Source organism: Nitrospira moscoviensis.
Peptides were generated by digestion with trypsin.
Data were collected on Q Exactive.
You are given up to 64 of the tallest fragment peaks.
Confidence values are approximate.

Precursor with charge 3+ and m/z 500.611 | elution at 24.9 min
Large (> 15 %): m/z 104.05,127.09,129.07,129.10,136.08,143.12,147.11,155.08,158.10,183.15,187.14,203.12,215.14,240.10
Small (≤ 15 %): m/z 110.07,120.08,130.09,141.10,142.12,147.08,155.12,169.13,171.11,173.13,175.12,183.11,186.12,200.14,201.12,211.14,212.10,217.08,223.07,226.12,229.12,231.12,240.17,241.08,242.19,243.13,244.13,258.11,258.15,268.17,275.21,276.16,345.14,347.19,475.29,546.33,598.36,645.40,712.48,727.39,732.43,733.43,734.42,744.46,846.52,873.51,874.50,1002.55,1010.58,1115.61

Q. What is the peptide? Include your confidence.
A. MVGPIEEVVAKAEK (99%)

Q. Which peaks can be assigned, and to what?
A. 104.05 imm M | 129.10 y_1-H2O | 130.09 y_1-NH3 | 147.11 y_1 | 203.12 a_2 | 231.12 b_2 | 258.15 y_2-H2O | 268.17 int GPI | 276.16 y_2 | 347.19 y_3 | 475.29 y_4 | 546.33 y_5 | 645.40 y_6 | 744.46 y_7 | 873.51 y_8 | 1002.55 y_9

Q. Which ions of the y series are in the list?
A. y1, y2, y3, y4, y5, y6, y7, y8 and y9.